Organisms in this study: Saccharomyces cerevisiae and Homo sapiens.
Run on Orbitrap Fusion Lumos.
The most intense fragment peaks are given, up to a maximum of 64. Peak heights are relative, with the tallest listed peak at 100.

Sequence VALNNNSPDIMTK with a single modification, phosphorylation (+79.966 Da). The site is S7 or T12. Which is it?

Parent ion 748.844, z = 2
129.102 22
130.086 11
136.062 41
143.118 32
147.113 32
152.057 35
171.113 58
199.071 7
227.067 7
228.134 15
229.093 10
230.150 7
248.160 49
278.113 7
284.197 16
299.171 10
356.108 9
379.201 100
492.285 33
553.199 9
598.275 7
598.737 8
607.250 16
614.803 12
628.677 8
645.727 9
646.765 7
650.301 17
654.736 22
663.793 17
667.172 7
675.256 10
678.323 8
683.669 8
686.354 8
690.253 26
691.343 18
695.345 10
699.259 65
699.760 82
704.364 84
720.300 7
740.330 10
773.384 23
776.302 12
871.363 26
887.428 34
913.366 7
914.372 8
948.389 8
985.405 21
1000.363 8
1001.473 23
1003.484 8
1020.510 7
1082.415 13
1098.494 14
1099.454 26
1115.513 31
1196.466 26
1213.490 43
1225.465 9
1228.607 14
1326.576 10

VALNNNS[+79.9663]PDIMTK, modified at S7. S7, not T12, is consistent with y2 at 248.160, y3 at 379.201 and y6 at 704.364.

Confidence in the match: 99%
Ions assigned:
379.201: y3
704.364: y6
171.113: b2
248.160: y2
1213.490: y10
887.428: y8-H3PO4
492.285: y4
147.113: y1
143.118: a2
1115.513: y10-H3PO4
871.363: y7
1099.454: y9
1196.466: y10-NH3
773.384: y7-H3PO4
1001.473: y9-H3PO4
129.102: y1-H2O
985.405: y8
663.793: y11++
284.197: b3
607.250: y10++
228.134: LN internal
1228.607: y11-H3PO4
1082.415: y9-NH3
776.302: b7-NH3
614.803: y11-H3PO4++
130.086: y1-NH3
229.093: NN internal
740.330: parent-NH3++
1326.576: y11
299.171: ALN internal
695.345: b7-H3PO4
598.737: y10-NH3++
686.354: y6-H2O
230.150: y2-H2O
1020.510: b10-H3PO4